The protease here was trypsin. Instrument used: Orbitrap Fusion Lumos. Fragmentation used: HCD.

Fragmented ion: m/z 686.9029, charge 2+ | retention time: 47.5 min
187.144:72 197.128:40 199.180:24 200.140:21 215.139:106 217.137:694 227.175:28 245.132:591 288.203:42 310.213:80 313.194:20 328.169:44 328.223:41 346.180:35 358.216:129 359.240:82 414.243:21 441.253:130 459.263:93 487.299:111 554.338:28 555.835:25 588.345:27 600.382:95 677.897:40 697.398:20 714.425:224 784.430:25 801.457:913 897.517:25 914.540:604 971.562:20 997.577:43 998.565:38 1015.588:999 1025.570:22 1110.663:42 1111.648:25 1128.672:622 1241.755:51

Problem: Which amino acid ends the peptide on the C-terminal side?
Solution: R (arginine).

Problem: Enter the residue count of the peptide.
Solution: Residues: 12.

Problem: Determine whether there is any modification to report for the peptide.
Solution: No, there is none to report.

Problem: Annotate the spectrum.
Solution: 288.203 [y2] | 359.240 [y3] | 487.299 [y4] | 600.382 [y5] | 714.425 [y6] | 801.457 [y7] | 914.540 [y8] | 1015.588 [y9] | 1128.672 [y10] | 1241.755 [y11] | 245.132 [b2] | 358.216 [b3] | 459.263 [b4] | 697.398 [y6-17] | 784.430 [y7-17] | 897.517 [y8-17] | 997.577 [y9-18] | 998.565 [y9-17] | 1110.663 [y10-18] | 1111.648 [y10-17] | 555.835 [y10-18^2] | 441.253 [b4-18] | 554.338 [b5-18] | 217.137 [a2] | 677.897 [precursor-18^2] | 187.144 [internal LT-28] | 197.128 [internal LT-18] | 199.180 [internal LL-28] | 215.139 [internal LT] | 227.175 [internal LL] | 310.213 [internal LLT-18] | 328.223 [internal LLT]

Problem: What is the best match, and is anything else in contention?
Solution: MLLTLSNLQALR (0.99)

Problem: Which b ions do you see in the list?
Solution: b2, b3 and b4.